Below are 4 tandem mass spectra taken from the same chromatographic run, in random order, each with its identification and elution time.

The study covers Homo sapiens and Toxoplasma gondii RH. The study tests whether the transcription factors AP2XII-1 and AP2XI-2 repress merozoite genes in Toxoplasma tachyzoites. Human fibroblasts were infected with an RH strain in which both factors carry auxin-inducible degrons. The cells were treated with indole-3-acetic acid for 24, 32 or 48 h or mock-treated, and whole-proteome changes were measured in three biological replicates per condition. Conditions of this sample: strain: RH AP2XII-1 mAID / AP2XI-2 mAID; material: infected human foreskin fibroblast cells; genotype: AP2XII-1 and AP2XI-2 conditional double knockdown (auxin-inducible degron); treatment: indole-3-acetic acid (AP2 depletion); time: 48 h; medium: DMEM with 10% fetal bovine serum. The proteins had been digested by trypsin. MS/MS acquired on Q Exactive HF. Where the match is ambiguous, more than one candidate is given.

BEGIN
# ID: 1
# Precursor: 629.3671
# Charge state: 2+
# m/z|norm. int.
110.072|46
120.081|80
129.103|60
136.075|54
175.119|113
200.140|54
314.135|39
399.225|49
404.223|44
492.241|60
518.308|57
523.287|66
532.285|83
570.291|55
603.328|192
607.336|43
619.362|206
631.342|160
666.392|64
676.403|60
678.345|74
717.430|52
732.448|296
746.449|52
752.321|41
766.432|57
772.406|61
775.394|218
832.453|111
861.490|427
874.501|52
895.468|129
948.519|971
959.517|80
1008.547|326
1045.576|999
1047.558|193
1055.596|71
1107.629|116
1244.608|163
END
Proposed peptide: VLPSEITMLVR
Confidence: secure, 99%
Could also be: none found
Labelled peaks: y9 = 1045.576 | y8 = 948.519 | y7 = 861.490 | y6 = 732.448 | y5 = 619.362 | y1 = 175.119 | y9^2 = 523.287 | y4 = 518.308 | int. PSE = 314.135
RT (min): 185.8

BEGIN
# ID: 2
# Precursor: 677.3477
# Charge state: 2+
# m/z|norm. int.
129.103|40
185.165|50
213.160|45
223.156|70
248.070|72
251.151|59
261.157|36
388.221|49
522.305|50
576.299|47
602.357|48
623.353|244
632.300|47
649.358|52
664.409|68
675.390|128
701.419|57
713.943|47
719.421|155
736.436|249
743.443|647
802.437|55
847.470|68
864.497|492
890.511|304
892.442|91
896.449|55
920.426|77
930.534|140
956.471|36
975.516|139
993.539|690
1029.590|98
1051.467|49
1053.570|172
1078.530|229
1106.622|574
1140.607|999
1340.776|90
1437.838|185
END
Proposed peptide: SC[+57.0215]LEQITSFIR
Confidence: secure, 99%
Could also be: none found
Labelled peaks: y8 = 993.539 | y9 = 1106.622 | y7 = 864.497 | y6 = 736.436 | y5 = 623.353 | b2 = 248.070 | y7-NH3 = 847.470 | y4 = 522.305
Probably mixed in: HIVLKPPTIVTQVIEVNK (3+), giving b2 = 251.151 | y2 = 261.157 | y6 = 701.419 | y9 = 1029.590 | y12 = 1340.776 | y13 = 1437.838
RT (min): 182.8

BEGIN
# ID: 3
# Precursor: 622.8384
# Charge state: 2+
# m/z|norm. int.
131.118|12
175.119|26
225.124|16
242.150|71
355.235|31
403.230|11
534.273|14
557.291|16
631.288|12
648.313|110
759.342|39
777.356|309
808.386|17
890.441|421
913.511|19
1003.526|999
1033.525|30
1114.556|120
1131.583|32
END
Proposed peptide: IQLIENMLDR
Confidence: secure, 99%
Could also be: none found
Labelled peaks: y8 = 1003.526 | y7 = 890.441 | y6 = 777.356 | y9-NH3 = 1114.556 | y5 = 648.313 | b2 = 242.150 | y6-H2O = 759.342 | y9 = 1131.583 | b3 = 355.235 | y1 = 175.119 | b2-NH3 = 225.124 | y9-H2O^2 = 557.291 | y4 = 534.273 | y5-NH3 = 631.288 | y3 = 403.230
RT (min): 163.7

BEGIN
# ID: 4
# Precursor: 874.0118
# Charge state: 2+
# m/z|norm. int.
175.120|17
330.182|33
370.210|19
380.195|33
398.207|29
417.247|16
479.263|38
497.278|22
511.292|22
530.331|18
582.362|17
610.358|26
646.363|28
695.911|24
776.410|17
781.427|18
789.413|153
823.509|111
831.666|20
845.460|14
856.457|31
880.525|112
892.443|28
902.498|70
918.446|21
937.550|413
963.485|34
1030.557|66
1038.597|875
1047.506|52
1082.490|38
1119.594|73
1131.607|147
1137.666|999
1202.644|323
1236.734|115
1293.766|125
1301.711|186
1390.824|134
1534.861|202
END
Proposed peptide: VISGPGVVTGGPPVLLER
Confidence: secure, 99%
Could also be: none found
Labelled peaks: y11 = 1137.666 | y10 = 1038.597 | y9 = 937.550 | y16 = 1534.861 | y14 = 1390.824 | y13 = 1293.766 | y12 = 1236.734 | y8 = 880.525 | y7 = 823.509 | b7 = 610.358 | y14^2 = 695.911 | b6 = 511.292 | y4 = 530.331 | y1 = 175.120 | a7 = 582.362 | y3 = 417.247
RT (min): 157.5